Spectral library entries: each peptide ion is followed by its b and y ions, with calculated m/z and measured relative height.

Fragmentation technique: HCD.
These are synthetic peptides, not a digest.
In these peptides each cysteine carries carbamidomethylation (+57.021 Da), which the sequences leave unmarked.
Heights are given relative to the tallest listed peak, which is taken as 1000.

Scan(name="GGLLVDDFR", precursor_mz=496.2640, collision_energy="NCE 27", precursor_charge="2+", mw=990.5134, Mz=np.array([175.119, 228.134, 322.187, 341.218, 382.701, 437.214, 440.287, 552.241, 651.310, 764.394]), h=np.array([96, 515, 225, 186, 47, 179, 46, 443, 1000, 531]), annotation=["y_1", "b_3", "y_2", "b_4", "y_6++", "y_3", "b_5", "y_4", "y_5", "y_6"])

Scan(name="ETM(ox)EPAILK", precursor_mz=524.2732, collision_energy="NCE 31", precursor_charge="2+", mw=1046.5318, Mz=np.array([147.113, 231.098, 260.197, 271.189, 373.281, 378.133, 409.228, 444.318, 459.752, 541.371, 670.413, 817.449]), h=np.array([409, 21, 546, 15, 134, 25, 150, 87, 115, 1000, 270, 180]), annotation=["y_1", "b_2", "y_2", "y_5++", "y_3", "b_3", "y_7++", "y_4", "y_8++", "y_5", "y_6", "y_7"])

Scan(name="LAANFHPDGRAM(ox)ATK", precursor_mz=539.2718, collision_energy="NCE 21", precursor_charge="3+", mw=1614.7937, Mz=np.array([147.113, 185.128, 256.166, 370.208, 375.700, 376.198, 481.740, 517.277, 550.269, 623.803, 654.336, 680.825, 716.344, 735.351, 751.862]), h=np.array([30, 252, 36, 48, 873, 195, 180, 50, 230, 194, 56, 240, 1000, 41, 326]), annotation=["y_1", "b_2", "b_3", "b_4", "y_7++", "b_7++", "y_9++", "b_5", "y_10++", "y_11++", "b_6", "y_12++", "y_13++", "b_14++", "y_14++"])

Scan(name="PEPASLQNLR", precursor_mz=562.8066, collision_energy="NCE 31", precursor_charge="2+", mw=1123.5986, Mz=np.array([175.119, 227.103, 288.203, 322.198, 324.155, 365.714, 395.193, 401.233, 402.246, 449.759, 482.225, 514.280, 530.305, 643.389, 730.421, 801.458, 898.510, 1027.553]), h=np.array([19, 307, 9, 3, 10, 6, 9, 6, 40, 618, 2, 7, 94, 70, 265, 168, 1000, 46]), annotation=["y_1", "b_2", "y_2", "y_5++", "b_3", "y_6++", "b_4", "y_7++", "y_3", "y_8++", "b_5", "y_9++", "y_4", "y_5", "y_6", "y_7", "y_8", "y_9"])

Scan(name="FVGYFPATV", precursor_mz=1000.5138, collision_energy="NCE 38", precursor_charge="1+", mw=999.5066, Mz=np.array([118.086, 219.134, 247.144, 290.171, 304.166, 387.224, 467.229, 534.292]), h=np.array([41, 375, 853, 83, 1000, 399, 55, 63]), annotation=["y_1", "y_2", "b_2", "y_3", "b_3", "y_4", "b_4", "y_5"])

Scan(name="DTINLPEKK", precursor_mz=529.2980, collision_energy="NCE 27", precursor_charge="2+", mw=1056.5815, Mz=np.array([147.113, 217.082, 275.208, 330.166, 364.719, 404.250, 421.261, 444.209, 471.785, 501.303, 557.293, 614.387, 654.346, 728.430, 783.388, 841.514]), h=np.array([113, 339, 335, 88, 27, 28, 470, 246, 319, 778, 224, 274, 7, 1000, 48, 386]), annotation=["y_1", "b_2", "y_2", "b_3", "y_6++", "y_3", "y_7++", "b_4", "y_8++", "y_4", "b_5", "y_5", "b_6", "y_6", "b_7", "y_7"])

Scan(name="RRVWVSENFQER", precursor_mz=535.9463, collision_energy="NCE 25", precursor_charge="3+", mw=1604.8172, Mz=np.array([157.108, 175.119, 206.643, 299.682, 304.162, 349.216, 392.732, 432.220, 455.207, 457.254, 514.275, 579.289, 587.809, 651.839, 693.331, 716.360, 725.365, 822.374, 909.406, 1194.554]), h=np.array([95, 630, 58, 63, 80, 157, 64, 122, 86, 396, 409, 331, 300, 403, 425, 1000, 283, 136, 382, 65]), annotation=["b_2++", "y_1", "b_3++", "b_4++", "y_2", "b_5++", "b_6++", "y_3", "y_7++", "b_7++", "b_8++", "y_4", "b_9++", "b_10++", "y_5", "b_11++", "y_11++", "y_6", "y_7", "y_9"])

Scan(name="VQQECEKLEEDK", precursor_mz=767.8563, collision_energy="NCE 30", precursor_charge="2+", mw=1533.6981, Mz=np.array([147.113, 228.134, 262.140, 356.193, 391.182, 485.235, 520.225, 525.742, 590.264, 633.309, 654.293, 718.322, 761.404, 774.309, 890.447, 902.404, 1015.488, 1050.477, 1144.530, 1179.520, 1273.573, 1307.578, 1388.600]), h=np.array([260, 1000, 625, 221, 243, 88, 300, 32, 26, 340, 521, 489, 293, 59, 183, 37, 184, 499, 192, 601, 189, 850, 136]), annotation=["y_1", "b_2", "y_2", "b_3", "y_3", "b_4", "y_4", "y_8++", "y_9++", "y_5", "y_10++", "y_11++", "y_6", "b_6", "y_7", "b_7", "b_8", "y_8", "b_9", "y_9", "b_10", "y_10", "b_11"])

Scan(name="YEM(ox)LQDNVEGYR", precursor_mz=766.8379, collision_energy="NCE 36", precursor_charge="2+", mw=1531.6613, Mz=np.array([175.119, 293.113, 338.182, 395.204, 440.149, 490.725, 524.246, 553.233, 623.315, 681.291, 737.358, 852.385, 980.443, 1093.527, 1240.563]), h=np.array([382, 641, 89, 800, 542, 13, 458, 37, 217, 13, 853, 983, 1000, 803, 70]), annotation=["y_1", "b_2", "y_2", "y_3", "b_3", "y_8++", "y_4", "b_4", "y_5", "b_5", "y_6", "y_7", "y_8", "y_9", "y_10"])